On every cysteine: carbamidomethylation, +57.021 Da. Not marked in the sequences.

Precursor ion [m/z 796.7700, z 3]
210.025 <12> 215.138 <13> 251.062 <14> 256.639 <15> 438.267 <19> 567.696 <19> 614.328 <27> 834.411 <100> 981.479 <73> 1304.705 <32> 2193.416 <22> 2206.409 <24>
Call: EIPNLISVAFPLLFGYYIYR, 0.60; or none of these, 0.40
Observed mass: 2387.288 Da
Fragment ions: 215.138: a2; 614.328: y4; 834.411: y6; 981.479: y7; 1304.705: y10

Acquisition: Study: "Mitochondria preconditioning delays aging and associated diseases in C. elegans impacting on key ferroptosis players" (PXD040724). Origin (species): Caenorhabditis elegans. Proteins were digested with trypsin. Spectra were acquired on Q Exactive.